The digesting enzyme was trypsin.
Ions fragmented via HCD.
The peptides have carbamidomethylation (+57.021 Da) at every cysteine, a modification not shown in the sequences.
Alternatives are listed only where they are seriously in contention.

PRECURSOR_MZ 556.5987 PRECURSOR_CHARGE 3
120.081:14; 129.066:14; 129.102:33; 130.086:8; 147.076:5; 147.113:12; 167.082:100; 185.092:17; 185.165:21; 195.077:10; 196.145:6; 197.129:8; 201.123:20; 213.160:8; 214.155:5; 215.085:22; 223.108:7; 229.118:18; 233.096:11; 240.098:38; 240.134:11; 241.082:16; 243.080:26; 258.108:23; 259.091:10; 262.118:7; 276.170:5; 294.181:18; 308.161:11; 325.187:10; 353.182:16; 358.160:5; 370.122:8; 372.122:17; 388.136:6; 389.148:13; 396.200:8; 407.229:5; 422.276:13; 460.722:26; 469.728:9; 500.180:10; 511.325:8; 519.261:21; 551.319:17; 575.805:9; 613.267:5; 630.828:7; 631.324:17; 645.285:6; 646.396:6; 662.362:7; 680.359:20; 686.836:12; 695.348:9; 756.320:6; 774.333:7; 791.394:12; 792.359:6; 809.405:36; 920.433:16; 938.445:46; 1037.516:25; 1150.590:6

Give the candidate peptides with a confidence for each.
EMEQIVEEEEKFK
Assignment confidence: high
Other possibilities: none close

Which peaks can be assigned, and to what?
147.113 (y1+) | 294.181 (y2+) | 422.276 (y3+) | 551.319 (y4+) | 680.359 (y5+) | 809.405 (y6+) | 938.445 (y7+) | 469.728 (y7++) | 1037.516 (y8+) | 519.261 (y8++) | 1150.590 (y9+) | 575.805 (y9++) | 129.102 (y1-H2O+) | 130.086 (y1-NH3+) | 276.170 (y2-H2O+) | 791.394 (y6-H2O+) | 396.200 (y6-H2O++) | 920.433 (y7-H2O+) | 460.722 (y7-H2O++) | 630.828 (y10-H2O++) | 631.324 (y10-NH3++) | 695.348 (y11-H2O++) | 243.080 (b2-H2O+) | 372.122 (b3-H2O+) | 500.180 (b4-H2O+) | 613.267 (b5-H2O+) | 233.096 (a2+) | 185.165 (IV-CO internal) | 201.123 (VE-CO internal) | 213.160 (IV internal) | 229.118 (VE internal) | 240.098 (EQ-H2O internal) | 241.082 (EE-H2O internal) | 258.108 (EQ internal) | 259.091 (EE internal) | 358.160 (VEE internal) | 370.122 (EEE-H2O internal) | 388.136 (EEE internal) | 389.148 (MEQ internal) | 120.081 (Imm-F)